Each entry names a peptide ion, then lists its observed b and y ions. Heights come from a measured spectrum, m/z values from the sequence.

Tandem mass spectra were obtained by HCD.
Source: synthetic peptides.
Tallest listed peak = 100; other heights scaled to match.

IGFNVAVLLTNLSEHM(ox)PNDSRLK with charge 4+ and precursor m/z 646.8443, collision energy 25
- 147.113|10.4 y(1)
- 171.113|29.7 b(2)
- 432.224|15.0 b(4)
- 553.270|16.3 y(14)(3+)
- 602.330|18.7 b(6)
- 618.357|11.4 y(5)
- 628.660|47.6 y(16)(3+)
- 665.314|64.9 y(11)(2+)
- 685.362|41.1 y(18)(3+)
- 701.398|56.6 b(7)
- 721.856|33.3 y(12)(2+)
- 756.399|42.5 y(20)(3+)
- 778.878|51.9 y(13)(2+)
- 804.941|18.4 b(15)(2+)
- 805.421|31.9 y(21)(3+)
- 813.421|18.9 b(22)(3+)
- 814.482|32.7 b(8)
- 824.429|64.8 y(22)(3+)
- 829.402|100.0 y(14)(2+)
- 885.944|70.5 y(15)(2+)
- 942.486|51.8 y(16)(2+)
- 992.020|25.3 y(17)(2+)
- 1027.539|26.8 y(18)(2+)

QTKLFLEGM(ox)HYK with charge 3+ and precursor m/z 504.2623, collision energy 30
- 147.113|22.5 y(1)
- 224.121|3.7 y(3)(2+)
- 230.114|3.5 b(2)
- 297.639|1.4 y(4)(2+)
- 309.684|1.6 b(5)(2+)
- 310.176|36.0 y(2)
- 326.150|30.5 y(5)(2+)
- 358.208|1.7 b(3)
- 366.226|1.4 b(6)(2+)
- 390.671|11.7 y(6)(2+)
- 447.235|31.5 y(3)
- 520.747|12.0 y(8)(2+)
- 577.289|11.8 y(9)(2+)
- 594.270|8.9 y(4)
- 618.361|14.4 b(5)
- 641.337|18.5 y(10)(2+)
- 651.292|100.0 y(5)
- 682.837|8.4 b(11)(2+)
- 691.860|12.5 y(11)(2+)
- 731.445|3.5 b(6)
- 780.334|98.1 y(6)
- 893.419|26.2 y(7)
- 1040.487|10.4 y(8)
- 1153.571|5.8 y(9)

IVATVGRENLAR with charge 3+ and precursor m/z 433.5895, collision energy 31
- 175.119|9.1 y(1)
- 213.160|7.5 b(2)
- 246.156|0.5 y(2)
- 284.197|0.7 b(3)
- 359.240|0.4 y(3)
- 379.717|0.3 y(6)(2+)
- 385.245|0.1 b(4)
- 408.228|2.8 y(7)(2+)
- 457.762|4.2 y(8)(2+)
- 473.283|1.6 y(4)
- 508.286|11.5 y(9)(2+)
- 543.804|100.0 y(10)(2+)
- 593.339|29.4 y(11)(2+)
- 602.326|1.5 y(5)
- 815.448|0.2 y(7)
- 940.521|0.1 b(9)

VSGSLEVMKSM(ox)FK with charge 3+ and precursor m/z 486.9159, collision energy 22
- 147.113|0.8 y(1)
- 187.108|11.2 b(2)
- 294.181|0.4 y(2)
- 441.217|0.3 y(3)
- 443.730|1.0 y(7)(2+)
- 508.251|1.3 y(8)(2+)
- 528.249|1.2 y(4)
- 564.793|2.1 y(9)(2+)
- 573.288|1.0 b(6)
- 608.309|3.2 y(10)(2+)
- 636.820|64.8 y(11)(2+)
- 656.344|1.3 y(5)
- 680.336|100.0 y(12)(2+)
- 787.384|1.8 y(6)
- 886.453|1.5 y(7)
- 1015.495|0.6 y(8)
- 1128.579|0.2 y(9)

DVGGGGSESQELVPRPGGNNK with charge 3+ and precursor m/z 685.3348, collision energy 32
- 147.113|9.2 y(1)
- 215.103|38.1 b(2)
- 261.156|3.6 y(2)
- 272.124|9.1 b(3)
- 329.146|5.6 b(4)
- 420.228|23.5 y(8)(2+)
- 469.762|10.8 y(9)(2+)
- 526.304|5.6 y(10)(2+)
- 586.294|10.7 y(6)
- 590.825|9.2 y(11)(2+)
- 654.855|9.8 y(12)(2+)
- 698.371|35.8 y(13)(2+)
- 742.395|5.8 y(7)
- 762.892|19.5 y(14)(2+)
- 806.408|14.7 y(15)(2+)
- 834.919|11.6 y(16)(2+)
- 839.448|100.0 y(8)
- 863.429|17.0 y(17)(2+)
- 891.940|10.6 y(18)(2+)
- 897.424|3.4 b(19)(2+)
- 920.451|72.5 y(19)(2+)
- 938.517|27.2 y(9)
- 1051.601|18.7 y(10)
- 1180.643|15.8 y(11)
- 1308.702|5.0 y(12)
- 1395.734|7.1 y(13)

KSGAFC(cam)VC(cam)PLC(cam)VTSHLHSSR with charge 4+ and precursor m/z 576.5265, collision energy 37
- 175.119|35.0 y(1)
- 216.134|18.1 b(2)
- 262.151|10.5 y(2)
- 326.150|15.6 b(6)(2+)
- 344.193|20.6 b(4)
- 349.183|37.8 y(3)
- 412.212|10.8 y(7)(2+)
- 462.736|21.5 y(8)(2+)
- 486.242|67.7 y(4)
- 491.261|37.2 b(5)
- 512.270|26.3 y(9)(2+)
- 592.285|100.0 y(10)(2+)
- 599.326|45.5 y(5)
- 648.828|41.3 y(11)(2+)
- 651.292|71.0 b(6)
- 652.308|27.5 b(17)(3+)
- 697.354|86.7 y(12)(2+)
- 736.385|48.9 y(6)
- 750.360|67.9 b(7)
- 777.369|15.9 y(13)(2+)
- 823.417|50.2 y(7)
- 924.465|92.7 y(8)
- 1023.533|40.8 y(9)
- 1183.564|47.3 y(10)

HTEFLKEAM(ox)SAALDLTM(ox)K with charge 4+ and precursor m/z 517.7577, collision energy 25
- 147.113|10.8 y(1)
- 368.511|14.0 b(9)(3+)
- 368.699|24.2 y(6)(2+)
- 395.196|38.6 y(3)
- 397.522|14.2 b(10)(3+)
- 421.201|9.6 b(11)(3+)
- 444.880|13.5 b(12)(3+)
- 478.745|10.0 b(8)(2+)
- 508.280|34.8 y(4)
- 552.263|10.1 b(9)(2+)
- 595.779|77.3 b(10)(2+)
- 623.307|100.0 y(5)
- 628.309|29.4 b(5)
- 631.298|37.2 b(11)(2+)
- 666.816|93.5 b(12)(2+)
- 736.391|60.1 y(6)
- 780.872|24.5 b(14)(2+)
- 807.428|71.4 y(7)

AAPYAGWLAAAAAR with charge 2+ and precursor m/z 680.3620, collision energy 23
- 143.081|1.0 b(2)
- 175.119|0.7 y(1)
- 240.134|1.4 b(3)
- 246.156|0.8 y(2)
- 317.193|1.5 y(3)
- 388.230|2.1 y(4)
- 403.198|2.4 b(4)
- 459.267|3.4 y(5)
- 474.235|6.4 b(5)
- 479.267|0.1 y(10)(2+)
- 530.305|6.5 y(6)
- 531.256|1.9 b(6)
- 560.799|0.3 y(11)(2+)
- 609.325|100.0 y(12)(2+)
- 643.389|6.2 y(7)
- 644.844|2.3 y(13)(2+)
- 717.336|2.0 b(7)
- 829.468|3.1 y(8)
- 830.420|2.2 b(8)
- 886.489|10.1 y(9)
- 901.457|1.1 b(9)
- 957.526|5.8 y(10)
- 972.494|0.6 b(10)
- 1043.531|0.4 b(11)
- 1114.568|0.2 b(12)
- 1120.590|1.5 y(11)
- 1185.605|0.1 b(13)
- 1217.643|1.4 y(12)

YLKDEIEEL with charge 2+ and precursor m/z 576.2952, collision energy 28
- 132.102|86.8 y(1)
- 261.145|23.3 y(2)
- 277.155|23.3 b(2)
- 325.163|1.3 b(5)(2+)
- 381.705|3.6 b(6)(2+)
- 390.187|8.0 y(3)
- 405.250|4.1 b(3)
- 446.227|19.1 b(7)(2+)
- 503.271|1.4 y(4)
- 510.748|10.9 b(8)(2+)
- 520.277|11.1 b(4)
- 632.314|3.6 y(5)
- 649.319|43.7 b(5)
- 762.403|65.6 b(6)
- 875.436|60.4 y(7)
- 891.446|100.0 b(7)
- 988.520|12.9 y(8)
- 1020.488|61.4 b(8)

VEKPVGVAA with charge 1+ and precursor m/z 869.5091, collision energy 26
- 357.213|4.3 b(3)
- 513.303|100.0 y(6)
- 553.334|16.9 b(5)
- 610.356|9.9 b(6)
- 641.398|24.8 y(7)
- 709.424|48.5 b(7)
- 780.461|31.4 b(8)

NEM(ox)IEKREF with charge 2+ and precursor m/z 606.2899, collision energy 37
- 166.086|8.8 y(1)
- 244.093|51.3 b(2)
- 391.128|26.6 b(3)
- 411.229|5.3 y(6)(2+)
- 451.230|30.5 y(3)
- 484.747|13.5 y(7)(2+)
- 523.750|2.9 b(8)(2+)
- 549.268|6.0 y(8)(2+)
- 579.325|82.0 y(4)
- 708.367|100.0 y(5)
- 821.452|85.1 y(6)
- 968.487|22.1 y(7)